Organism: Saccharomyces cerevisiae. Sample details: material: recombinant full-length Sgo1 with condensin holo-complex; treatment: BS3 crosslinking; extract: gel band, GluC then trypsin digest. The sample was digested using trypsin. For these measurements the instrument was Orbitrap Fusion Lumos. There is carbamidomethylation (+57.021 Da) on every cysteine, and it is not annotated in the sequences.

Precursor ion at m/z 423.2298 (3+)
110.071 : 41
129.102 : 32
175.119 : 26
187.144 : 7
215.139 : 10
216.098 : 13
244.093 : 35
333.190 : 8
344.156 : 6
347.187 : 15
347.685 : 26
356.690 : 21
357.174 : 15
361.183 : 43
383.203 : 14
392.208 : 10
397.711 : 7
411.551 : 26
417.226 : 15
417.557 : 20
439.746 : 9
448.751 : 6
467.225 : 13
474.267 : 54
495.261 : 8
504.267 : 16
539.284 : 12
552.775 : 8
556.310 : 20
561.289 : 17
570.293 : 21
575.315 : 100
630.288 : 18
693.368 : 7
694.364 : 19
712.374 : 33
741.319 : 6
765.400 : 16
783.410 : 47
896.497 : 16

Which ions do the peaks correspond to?
175.119 y1 +R | 361.183 y3 +GE | 474.267 y4 +I | 575.315 y5 +T | 712.374 y6 +H | 356.690 y6^2 | 783.410 y7 +A | 392.208 y7^2 | 896.497 y8 +I | 448.751 y8^2 | 570.293 y10^2 +NE | 556.310 b5 | 693.368 b6 +H | 347.187 b6^2 | 397.711 b7^2 +T | 344.156 y3-NH3 | 694.364 y6-H2O | 347.685 y6-H2O^2 | 765.400 y7-H2O | 383.203 y7-H2O^2 | 439.746 y8-H2O^2 | 504.267 y9-H2O^2 | 561.289 y10-H2O^2 | 539.284 b5-NH3 | 417.226 prec-H2O^3 | 417.557 prec-NH3^3 | 187.144 int TI-CO | 215.139 int TI | 216.098 int NE-CO | 244.093 int NE | 357.174 int NEI | 110.071 H immonium

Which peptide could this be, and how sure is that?
KNEIAHTIGER
Estimated confidence: very high
Next best: none in contention

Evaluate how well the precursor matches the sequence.
Theory gives m/z 423.2300; the error is then -0.4 ppm.